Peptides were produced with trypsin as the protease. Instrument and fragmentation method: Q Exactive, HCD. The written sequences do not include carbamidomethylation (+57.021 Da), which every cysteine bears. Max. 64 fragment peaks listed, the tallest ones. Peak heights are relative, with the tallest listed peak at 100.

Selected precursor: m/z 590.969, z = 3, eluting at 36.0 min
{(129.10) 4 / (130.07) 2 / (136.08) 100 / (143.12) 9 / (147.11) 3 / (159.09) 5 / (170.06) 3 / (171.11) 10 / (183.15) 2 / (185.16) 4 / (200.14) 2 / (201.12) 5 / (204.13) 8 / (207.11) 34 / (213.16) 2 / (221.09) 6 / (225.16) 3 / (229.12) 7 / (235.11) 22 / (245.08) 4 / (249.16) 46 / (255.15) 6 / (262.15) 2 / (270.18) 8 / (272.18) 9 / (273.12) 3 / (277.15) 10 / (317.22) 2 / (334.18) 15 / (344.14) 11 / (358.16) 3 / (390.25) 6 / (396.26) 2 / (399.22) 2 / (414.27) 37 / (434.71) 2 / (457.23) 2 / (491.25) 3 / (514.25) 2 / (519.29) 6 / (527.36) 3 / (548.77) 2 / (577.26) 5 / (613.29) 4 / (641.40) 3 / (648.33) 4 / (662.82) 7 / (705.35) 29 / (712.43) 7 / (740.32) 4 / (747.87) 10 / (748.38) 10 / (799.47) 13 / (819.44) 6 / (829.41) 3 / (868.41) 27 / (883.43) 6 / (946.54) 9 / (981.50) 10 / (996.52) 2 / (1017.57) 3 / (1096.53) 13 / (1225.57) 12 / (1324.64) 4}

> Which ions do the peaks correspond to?
ion	m/z
y1-H2O	129.10
imm. Y	136.08
internal GL-CO	143.12
y1	147.11
internal GL	171.11
internal LV-CO	185.16
internal VE-CO	201.12
internal LV	213.16
internal YG	221.09
internal VE	229.12
internal ED	245.08
a2	249.16
internal GLV	270.18
b2	277.15
b3	334.18
internal VED	344.14
internal EDL	358.16
y3	390.25
internal GLVE	399.22
y7++	434.71
internal LVED	457.23
y8++	491.25
y4	519.29
y9++	548.77
y10++	613.29
y5	648.33
y11++	662.82
y6	705.35
y13++	747.87
y13++ isotope	748.38
y14++	829.41
y7	868.41
y8	981.50
y9	1096.53
y10	1225.57
y11	1324.64

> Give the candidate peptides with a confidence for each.
LYGLVEDLYGEESRK
Certainty: 99%
Probably mixed in: YAFSANIPLGK/2 at m/z 590.82, with y2 204.13, b2 235.11, y3 317.22, y4 414.27, y5 527.36, y6 641.40, y7 712.43, y8 799.47, y9 946.54, y10 1017.57